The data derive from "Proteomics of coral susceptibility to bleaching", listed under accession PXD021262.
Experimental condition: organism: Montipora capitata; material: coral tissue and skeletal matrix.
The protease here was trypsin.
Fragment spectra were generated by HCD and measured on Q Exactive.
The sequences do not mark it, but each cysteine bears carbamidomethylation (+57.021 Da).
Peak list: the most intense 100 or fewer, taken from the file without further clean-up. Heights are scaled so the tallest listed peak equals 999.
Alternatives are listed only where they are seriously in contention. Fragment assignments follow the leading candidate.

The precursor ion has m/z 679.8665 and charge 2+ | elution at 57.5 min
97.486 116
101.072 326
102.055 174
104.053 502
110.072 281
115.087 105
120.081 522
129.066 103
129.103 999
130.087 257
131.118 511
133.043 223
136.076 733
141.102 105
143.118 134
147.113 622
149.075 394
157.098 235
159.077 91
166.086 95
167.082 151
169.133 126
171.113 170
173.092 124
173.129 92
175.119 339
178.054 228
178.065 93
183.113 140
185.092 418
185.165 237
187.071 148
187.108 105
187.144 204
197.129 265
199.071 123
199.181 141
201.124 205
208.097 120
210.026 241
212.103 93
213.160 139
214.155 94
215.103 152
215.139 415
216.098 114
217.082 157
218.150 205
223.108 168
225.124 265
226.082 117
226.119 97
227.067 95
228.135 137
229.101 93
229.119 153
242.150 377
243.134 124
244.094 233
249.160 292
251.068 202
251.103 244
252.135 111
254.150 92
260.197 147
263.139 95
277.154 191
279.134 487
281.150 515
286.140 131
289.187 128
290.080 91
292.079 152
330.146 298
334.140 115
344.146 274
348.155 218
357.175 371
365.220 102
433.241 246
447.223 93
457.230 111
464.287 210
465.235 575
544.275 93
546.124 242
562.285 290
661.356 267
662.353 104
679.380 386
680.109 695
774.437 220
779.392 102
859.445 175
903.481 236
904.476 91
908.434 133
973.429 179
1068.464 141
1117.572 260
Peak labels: y1 +K 147.113, y2 +A 218.150, y3 +A 289.187, y5 +GS 433.241, y6 +E 562.285, y7 +V 661.356, y8 +I 774.437, y9 +E 903.481, y11 +DV 1117.572, b2 +LQ 242.150, b3 +D 357.175, y1-H2O 129.103, y1-NH3 130.087, y2-NH3 201.124, y6-H2O 544.275, b2-NH3 225.124, a2 214.155, imm. Q 101.072, imm. E 102.055, y7 isotope 662.353, y9 isotope 904.476
Proposed peptide: LQDVEIVEGSAAK [99%]
Modifications: none
Elemental formula: C58H99N15O22
Share of listed intensity explained: 26%
Cleavages seen: 10 of 12
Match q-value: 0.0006
Measured neutral mass: 1357.718 Da